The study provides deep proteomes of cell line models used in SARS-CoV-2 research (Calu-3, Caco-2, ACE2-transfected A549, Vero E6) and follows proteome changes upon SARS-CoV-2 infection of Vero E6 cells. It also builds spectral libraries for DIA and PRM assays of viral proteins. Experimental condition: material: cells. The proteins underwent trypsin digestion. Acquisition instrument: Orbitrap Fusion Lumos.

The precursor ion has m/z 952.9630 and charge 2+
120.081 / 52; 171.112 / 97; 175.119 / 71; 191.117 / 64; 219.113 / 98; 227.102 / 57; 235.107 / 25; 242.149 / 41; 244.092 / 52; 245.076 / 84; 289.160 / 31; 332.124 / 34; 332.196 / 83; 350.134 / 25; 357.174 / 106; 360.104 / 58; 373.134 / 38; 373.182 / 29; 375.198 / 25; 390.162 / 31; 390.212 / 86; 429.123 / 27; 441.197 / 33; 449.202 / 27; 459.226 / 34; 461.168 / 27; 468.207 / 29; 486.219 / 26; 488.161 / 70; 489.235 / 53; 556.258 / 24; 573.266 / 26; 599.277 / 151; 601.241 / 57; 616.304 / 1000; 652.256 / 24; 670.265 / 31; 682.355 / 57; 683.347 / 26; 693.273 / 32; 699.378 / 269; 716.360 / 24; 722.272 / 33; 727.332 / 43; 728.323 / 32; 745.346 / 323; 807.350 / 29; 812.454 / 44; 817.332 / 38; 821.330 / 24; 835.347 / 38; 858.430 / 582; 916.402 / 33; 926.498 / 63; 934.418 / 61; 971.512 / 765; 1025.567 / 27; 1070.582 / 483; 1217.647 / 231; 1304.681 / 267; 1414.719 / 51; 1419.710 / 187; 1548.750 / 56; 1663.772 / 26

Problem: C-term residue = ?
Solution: Residue: arginine (R).

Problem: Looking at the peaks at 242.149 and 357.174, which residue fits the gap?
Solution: A difference of 115.025 is observed; it matches aspartate (D), residue mass 115.027.

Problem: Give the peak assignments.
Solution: y1 (175.119); y2 (289.160); y3 (390.212); y5 (616.304); y6 (745.346); y7 (858.430); y8 (971.512); y9 (1070.582); y10 (1217.647); y11 (1304.681); y12 (1419.710); y13 (1548.750); y14 (1663.772); b2 (171.112); b3 (242.149); b4 (357.174); b5 (486.219); b6 (601.241); b8 (835.347); b9 (934.418); y3-NH3 (373.182); y5-NH3 (599.277); y6-H2O (727.332); y6-NH3 (728.323); b5-H2O (468.207); b7-H2O (670.265); b8-H2O (817.332); b9-H2O (916.402); a8 (807.350); internal EP (227.102); internal SF (235.107); internal GAD (244.092); internal DE (245.076); internal DSF-H2O (332.124); internal DSF (350.134); internal DED (360.104); internal GADE (373.134); internal DSFV (449.202); immonium F (120.081)

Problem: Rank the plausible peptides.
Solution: LGADEDSFVILEPETNR
Match confidence: 99%

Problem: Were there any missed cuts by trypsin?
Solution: No site was missed.

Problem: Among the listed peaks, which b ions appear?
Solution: b2, b3, b4, b5, b6, b8 and b9.

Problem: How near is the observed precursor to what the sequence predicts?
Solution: m/z (calc) = 952.9654; error = -2.6 ppm.

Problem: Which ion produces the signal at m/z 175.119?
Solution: m/z 175.119 is identified as y1, representing the last residue (R), charge 1+.